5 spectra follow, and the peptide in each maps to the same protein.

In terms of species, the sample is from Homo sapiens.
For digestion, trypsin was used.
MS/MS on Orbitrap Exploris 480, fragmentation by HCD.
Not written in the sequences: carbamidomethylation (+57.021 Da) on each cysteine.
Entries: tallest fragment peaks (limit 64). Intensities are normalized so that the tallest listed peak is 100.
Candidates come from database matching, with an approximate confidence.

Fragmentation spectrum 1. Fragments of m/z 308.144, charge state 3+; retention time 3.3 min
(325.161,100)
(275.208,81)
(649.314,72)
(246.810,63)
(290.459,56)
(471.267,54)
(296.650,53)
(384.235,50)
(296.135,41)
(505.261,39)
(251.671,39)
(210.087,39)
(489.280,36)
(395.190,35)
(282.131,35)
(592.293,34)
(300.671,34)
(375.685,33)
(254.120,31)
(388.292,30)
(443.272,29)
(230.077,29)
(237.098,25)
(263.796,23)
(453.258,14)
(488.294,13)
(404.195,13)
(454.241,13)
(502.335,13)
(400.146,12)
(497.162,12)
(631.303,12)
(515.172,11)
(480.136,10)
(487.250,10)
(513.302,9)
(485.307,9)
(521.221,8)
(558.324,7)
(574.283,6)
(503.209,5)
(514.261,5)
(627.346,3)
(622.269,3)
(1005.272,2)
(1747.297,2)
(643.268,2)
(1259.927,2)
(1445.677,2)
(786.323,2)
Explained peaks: 275.21 y_2; 296.65 y_5++; 325.16 y_6++; 375.69 y_7++; 395.19 y_8-H2O++; 400.15 b_5-H2O; 404.20 y_8++; 487.25 y_4-H2O; 505.26 y_4; 515.17 b_6-H2O; 574.28 y_5-H2O; 592.29 y_5; 631.30 y_6-H2O; 649.31 y_6
Match: DGTGSDDKK
Confidence in the match: very high

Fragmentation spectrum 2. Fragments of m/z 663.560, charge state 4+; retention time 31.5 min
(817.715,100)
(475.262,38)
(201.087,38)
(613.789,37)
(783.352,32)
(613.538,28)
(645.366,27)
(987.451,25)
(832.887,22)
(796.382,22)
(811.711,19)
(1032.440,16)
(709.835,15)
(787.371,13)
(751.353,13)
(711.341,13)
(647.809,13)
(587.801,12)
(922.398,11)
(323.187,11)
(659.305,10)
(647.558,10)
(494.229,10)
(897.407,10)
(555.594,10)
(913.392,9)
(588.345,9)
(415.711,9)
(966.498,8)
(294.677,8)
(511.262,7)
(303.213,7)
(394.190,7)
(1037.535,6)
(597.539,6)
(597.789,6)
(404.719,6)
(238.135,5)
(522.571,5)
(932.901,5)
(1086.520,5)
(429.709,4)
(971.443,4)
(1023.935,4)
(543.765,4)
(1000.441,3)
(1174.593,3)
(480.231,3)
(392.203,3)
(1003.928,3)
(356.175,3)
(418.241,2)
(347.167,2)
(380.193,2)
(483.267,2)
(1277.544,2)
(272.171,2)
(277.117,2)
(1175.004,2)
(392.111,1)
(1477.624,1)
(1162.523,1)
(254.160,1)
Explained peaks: 201.09 b_2; 238.14 y_4++; 254.16 int(PR); 277.12 int(EF); 294.68 y_5++; 303.21 y_2; 323.19 y_6++; 347.17 b_6-H2O++; 356.18 b_6++; 392.11 int(M[Oxidation]ED); 392.20 y_11+++; 404.72 y_7++; 418.24 y_3; 429.71 b_7++; 475.26 y_4; 494.23 b_8++; 511.26 int(EPRQ); 522.57 y_14+++; 543.77 b_9++; 555.59 y_15+++; 587.80 y_11++; 588.35 y_5; 613.54 y_21++++; 613.79 y_21++++ iso1; 645.37 y_6; 647.56 precursor-CH4SO++++; 647.81 precursor-CH4SO++++ iso1; 659.31 precursor-NH3++++; 709.84 y_13++; 711.34 b_6; 751.35 y_14-CH4SO++; 783.35 y_14++; 787.37 int(PRQEFE); 817.72 y_21+++; 832.89 y_15++; 897.41 y_16++; 913.39 b_16-H2O++; 922.40 b_16++; 966.50 y_9; 987.45 b_8; 1003.93 b_17++; 1023.94 b_18-NH3++; 1032.44 b_18++; 1037.54 y_10; 1086.52 b_9; 1174.59 y_11; 1175.00 b_21++; 1477.62 b_12
Match: AEPRQEFEVM[Oxidation]EDHAGTYGLGDRK
Confidence in the match: very high

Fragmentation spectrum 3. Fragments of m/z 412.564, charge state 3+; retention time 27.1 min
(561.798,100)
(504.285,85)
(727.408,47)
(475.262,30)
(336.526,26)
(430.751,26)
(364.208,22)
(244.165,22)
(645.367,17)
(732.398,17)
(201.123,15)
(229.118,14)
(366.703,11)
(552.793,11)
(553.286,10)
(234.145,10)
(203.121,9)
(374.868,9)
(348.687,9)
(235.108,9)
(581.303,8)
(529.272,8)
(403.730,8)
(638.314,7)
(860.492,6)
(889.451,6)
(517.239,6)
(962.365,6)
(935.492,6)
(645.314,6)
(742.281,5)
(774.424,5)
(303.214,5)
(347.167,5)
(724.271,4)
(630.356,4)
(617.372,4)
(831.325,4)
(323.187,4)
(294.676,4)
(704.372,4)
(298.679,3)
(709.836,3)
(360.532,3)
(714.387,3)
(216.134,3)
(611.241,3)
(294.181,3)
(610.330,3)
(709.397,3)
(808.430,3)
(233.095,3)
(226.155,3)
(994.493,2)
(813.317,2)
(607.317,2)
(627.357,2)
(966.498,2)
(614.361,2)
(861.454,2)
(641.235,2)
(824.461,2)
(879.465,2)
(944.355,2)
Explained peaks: 201.12 a_2; 216.13 y_2-H2O; 229.12 b_2; 234.15 y_2; 336.53 y_8+++; 366.70 y_6++; 374.87 y_9+++; 430.75 y_7++; 504.29 b_4; 552.79 y_9-H2O++; 553.29 y_9-NH3++; 561.80 y_9++; 617.37 y_5; 714.39 y_6-H2O; 732.40 y_6; 860.49 y_7
Match: LDFKDRVQSK
Confidence in the match: very high

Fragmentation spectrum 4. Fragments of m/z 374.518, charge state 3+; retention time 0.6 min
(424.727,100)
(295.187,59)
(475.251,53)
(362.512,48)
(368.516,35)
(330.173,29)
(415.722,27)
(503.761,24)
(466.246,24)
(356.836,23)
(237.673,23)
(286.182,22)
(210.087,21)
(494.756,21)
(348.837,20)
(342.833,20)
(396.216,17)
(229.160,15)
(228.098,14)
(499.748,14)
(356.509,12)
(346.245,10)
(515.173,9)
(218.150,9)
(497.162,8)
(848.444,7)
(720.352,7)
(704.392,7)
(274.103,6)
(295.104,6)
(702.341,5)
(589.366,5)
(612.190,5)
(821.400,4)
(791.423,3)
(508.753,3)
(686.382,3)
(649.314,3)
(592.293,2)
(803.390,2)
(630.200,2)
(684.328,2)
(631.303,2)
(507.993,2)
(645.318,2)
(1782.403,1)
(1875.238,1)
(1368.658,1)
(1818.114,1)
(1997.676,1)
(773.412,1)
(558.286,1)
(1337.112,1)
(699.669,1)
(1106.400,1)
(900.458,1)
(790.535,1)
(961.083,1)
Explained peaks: 218.15 y_2; 229.16 y_4-NH3++; 237.67 y_4++; 274.10 b_3; 286.18 y_5-H2O++; 295.19 y_5++; 346.25 y_3; 368.52 precursor-H2O+++; 396.22 y_7++; 415.72 y_8-H2O++; 424.73 y_8++; 466.25 y_9-H2O++; 475.25 y_9++; 494.76 y_10-H2O++; 503.76 y_10++; 515.17 b_6-H2O; 589.37 y_5; 630.20 b_7-H2O; 686.38 y_6-H2O; 704.39 y_6; 773.41 y_7-H2O; 791.42 y_7; 848.44 y_8
Match: DGTGSDDKKAK
Confidence in the match: very high

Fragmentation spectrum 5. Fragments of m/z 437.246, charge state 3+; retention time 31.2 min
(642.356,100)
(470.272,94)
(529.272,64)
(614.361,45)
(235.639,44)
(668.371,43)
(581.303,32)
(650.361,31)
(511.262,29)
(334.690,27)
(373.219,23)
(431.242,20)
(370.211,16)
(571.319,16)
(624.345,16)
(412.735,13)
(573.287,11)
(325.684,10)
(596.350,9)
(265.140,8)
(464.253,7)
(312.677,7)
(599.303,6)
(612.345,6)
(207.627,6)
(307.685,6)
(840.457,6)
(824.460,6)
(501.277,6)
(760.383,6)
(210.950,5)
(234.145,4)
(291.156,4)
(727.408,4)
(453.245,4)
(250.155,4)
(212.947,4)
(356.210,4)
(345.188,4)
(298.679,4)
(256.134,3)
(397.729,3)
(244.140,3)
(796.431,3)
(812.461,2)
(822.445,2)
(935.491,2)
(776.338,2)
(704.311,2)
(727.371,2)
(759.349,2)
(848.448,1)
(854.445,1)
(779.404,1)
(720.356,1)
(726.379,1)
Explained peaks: 235.64 y_4++; 244.14 b_2; 256.13 b_5-H2O++; 265.14 b_5++; 312.68 b_6-H2O++; 325.68 y_6-H2O++; 334.69 y_6++; 345.19 b_3; 370.21 b_7++; 373.22 y_3; 431.24 precursor-H2O+++; 453.25 y_4-NH3; 470.27 y_4; 501.28 a_5; 511.26 b_5-H2O; 529.27 b_5; 571.32 y_5; 614.36 a_6; 624.35 b_6-H2O; 642.36 b_6; 650.36 y_6-H2O; 668.37 y_6; 812.46 a_8; 822.45 b_8-H2O; 840.46 b_8
Match: SRTPSLPTPPTR
Confidence in the match: very high

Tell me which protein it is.
Microtubule-associated protein tau (MAPT, P10636).

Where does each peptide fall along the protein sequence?
AEPRQEFEVMEDHAGTYGLGDRK (2-24), DGTGSDDKK (384-392), DGTGSDDKKAK (384-394), SRTPSLPTPPTR (527-538), LDFKDRVQSK (661-670).

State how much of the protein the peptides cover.
A total of 56 of 758 residues (7%).